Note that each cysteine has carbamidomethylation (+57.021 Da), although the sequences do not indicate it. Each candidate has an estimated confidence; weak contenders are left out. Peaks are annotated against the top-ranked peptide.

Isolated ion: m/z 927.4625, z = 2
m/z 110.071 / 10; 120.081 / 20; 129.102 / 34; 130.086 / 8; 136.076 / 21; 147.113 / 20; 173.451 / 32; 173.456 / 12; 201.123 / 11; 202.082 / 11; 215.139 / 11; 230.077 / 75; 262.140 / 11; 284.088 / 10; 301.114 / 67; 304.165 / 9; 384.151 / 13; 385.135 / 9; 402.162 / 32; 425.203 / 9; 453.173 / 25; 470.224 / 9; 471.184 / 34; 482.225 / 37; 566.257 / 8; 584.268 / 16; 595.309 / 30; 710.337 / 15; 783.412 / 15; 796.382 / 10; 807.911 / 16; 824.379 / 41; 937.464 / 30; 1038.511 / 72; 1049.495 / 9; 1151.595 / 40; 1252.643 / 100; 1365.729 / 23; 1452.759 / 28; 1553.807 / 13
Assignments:
147.113	y1 +K
262.140	y2 +D
425.203	y3 +Y
482.225	y4 +G
595.309	y5 +L
710.337	y6 +D
824.379	y7 +N
937.464	y8 +I
1038.511	y9 +T
1151.595	y10 +L
1252.643	y11 +T
1365.729	y12 +I
1452.759	y13 +S
1553.807	y14 +T
230.077	b2 +ND
301.114	b3 +A
402.162	b4 +T
129.102	y1-18
130.086	y1-17
284.088	b3-17
384.151	b4-18
385.135	b4-17
471.184	b5-18
584.268	b6-18
202.082	a2
201.123	SI internal
215.139	IT internal
136.076	imm Y
Ranked matches:
* NDATSITLTINDLGYDK	very high
Elemental formula: C79H128N20O31
Error: +2.7 ppm
Backbone bonds with an ion: 15 of 16
Taxon: Sulfurospirillum multivorans
Measured neutral mass: 1852.910 Da
Residues whose order the peaks leave open: N1-D2

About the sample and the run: The study covers Sulfurospirillum multivorans and Sulfurospirillum cavolei NBRC 109482. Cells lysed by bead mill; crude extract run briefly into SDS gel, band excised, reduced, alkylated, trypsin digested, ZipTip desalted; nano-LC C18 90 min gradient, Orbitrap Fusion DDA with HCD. The sample: material: cells; extract: crude extract, short SDS gel cleanup. The proteins had been digested by trypsin. The measurements used Orbitrap Fusion as the mass spectrometer and HCD for fragmentation.